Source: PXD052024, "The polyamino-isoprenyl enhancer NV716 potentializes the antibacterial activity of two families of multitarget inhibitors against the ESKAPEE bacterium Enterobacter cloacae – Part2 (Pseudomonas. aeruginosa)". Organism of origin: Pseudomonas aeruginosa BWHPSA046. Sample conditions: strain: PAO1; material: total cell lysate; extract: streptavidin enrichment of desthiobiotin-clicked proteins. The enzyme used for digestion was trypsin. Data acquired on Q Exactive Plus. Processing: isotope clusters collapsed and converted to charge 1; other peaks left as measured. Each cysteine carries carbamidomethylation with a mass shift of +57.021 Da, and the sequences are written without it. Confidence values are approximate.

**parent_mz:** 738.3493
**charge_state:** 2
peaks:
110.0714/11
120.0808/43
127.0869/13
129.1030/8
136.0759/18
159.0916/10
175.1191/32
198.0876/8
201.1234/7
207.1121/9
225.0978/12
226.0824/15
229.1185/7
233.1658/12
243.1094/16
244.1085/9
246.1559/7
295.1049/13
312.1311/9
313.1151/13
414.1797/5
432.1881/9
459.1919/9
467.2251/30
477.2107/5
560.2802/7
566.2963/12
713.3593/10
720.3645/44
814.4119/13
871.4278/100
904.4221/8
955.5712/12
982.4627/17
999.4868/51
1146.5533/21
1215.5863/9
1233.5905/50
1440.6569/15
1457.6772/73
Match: QNSFQGTFVYER 99%
Backbone bonds with an ion: 9 of 11
Organism: Pseudomonas aeruginosa
Neutral mass: 1474.684 Da
Peak annotations:
- 120.0808: imm. F
- 136.0759: imm. Y
- 175.1191: y_1
- 225.0978: b_2-H2O
- 226.0824: b_2-NH3
- 243.1094: b_2
- 312.1311: b_3-H2O
- 313.1151: b_3-NH3
- 459.1919: b_4-H2O
- 467.2251: y_3
- 477.2107: b_4
- 566.2963: y_4
- 713.3593: y_5
- 814.4119: y_6
- 871.4278: y_7
- 982.4627: y_8-NH3
- 999.4868: y_8
- 1146.5533: y_9
- 1215.5863: y_10-H2O
- 1233.5905: y_10